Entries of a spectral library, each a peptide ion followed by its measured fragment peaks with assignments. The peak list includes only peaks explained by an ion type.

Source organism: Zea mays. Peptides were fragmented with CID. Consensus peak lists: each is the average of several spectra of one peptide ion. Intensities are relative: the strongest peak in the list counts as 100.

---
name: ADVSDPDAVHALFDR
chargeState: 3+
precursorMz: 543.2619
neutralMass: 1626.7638
mz: [215.10,284.12,286.14,370.69,383.19,399.15,437.21,464.75,520.24,522.26,550.29,561.78,570.79,621.33,628.30,671.81,712.34,721.34,758.38,778.86,857.45,870.38,928.49,1043.52,1140.57]
I: [3,13,6,7,9,12,11,8,8,7,22,9,100,45,40,78,3,18,81,8,28,3,18,15,14]
annotation: ["internal DV","internal PDA","b(3)","y(6)-H2O 2+","internal PDAV","internal DPDA","y(3)","y(8) 2+","internal PDAVH","y(9) 2+","y(4)","y(10)-H2O 2+","y(10) 2+","y(5)","y(11) 2+","y(12) 2+","y(13)-H2O 2+","y(13) 2+","y(6)","y(14) 2+","y(7)","b(9)","y(8)","y(9)","y(10)"]
Estimated probability: 99%

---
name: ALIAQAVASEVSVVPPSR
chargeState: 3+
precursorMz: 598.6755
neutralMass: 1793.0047
mz: [228.63,245.12,271.14,313.18,403.17,439.22,456.25,497.31,551.33,555.32,568.33,569.33,654.39,667.41,668.40,738.43,741.42,822.48,825.47,840.48,936.50,954.49,969.54,1127.59]
I: [22,7,14,7,6,10,100,7,9,45,33,17,13,21,11,28,74,7,15,12,13,8,8,13]
annotation: ["y(4) 2+","y(2)-NH3","internal AQA","internal IAQ","internal SEVS","y(4)-NH3","y(4)","b(5)","b(6)-NH3","y(5)","b(6)","b(6) isotope","y(6)","b(7)","b(7) isotope","b(8)","y(7)","y(8)-H2O","b(9)","y(8)","b(10)-H2O","b(10)","y(9)","y(11)"]
Estimated probability: 99%

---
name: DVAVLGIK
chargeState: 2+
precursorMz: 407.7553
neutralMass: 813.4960
mz: [187.11,258.15,260.20,286.14,317.21,341.21,430.30,529.36,537.30,600.40]
I: [5,4,2,4,19,18,16,21,3,100]
annotation: ["a(2)","a(3)","y(2)","b(3)","y(3)","internal AVLG","y(4)","y(5)","b(6)-H2O","y(6)"]
Estimated probability: 99%

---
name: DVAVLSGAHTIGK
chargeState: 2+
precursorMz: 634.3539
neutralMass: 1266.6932
mz: [187.10,215.10,286.13,310.15,317.21,357.20,385.20,418.26,442.25,491.78,498.28,527.29,537.31,555.32,626.35,665.37,666.34,683.37,713.37,752.39,770.40,865.47,883.49,951.47,964.54,982.55,1035.58,1053.59,1064.56]
I: [7,12,38,2,4,6,24,5,8,6,7,13,5,11,8,3,4,33,2,10,98,14,100,5,4,28,4,22,4]
annotation: ["a(2)","b(2)","b(3)","internal AHT","y(3)","a(4)","b(4)","y(4)","y(9) 2+","y(10) 2+","b(5)","y(11) 2+","y(5)-H2O","y(5)","y(6)","y(7)-H2O","y(7)-NH3","y(7)","b(8)","y(8)-H2O","y(8)","y(9)-H2O","y(9)","b(10)","y(10)-H2O","y(10)","y(11)-H2O","y(11)","b(11)"]
Estimated probability: 99%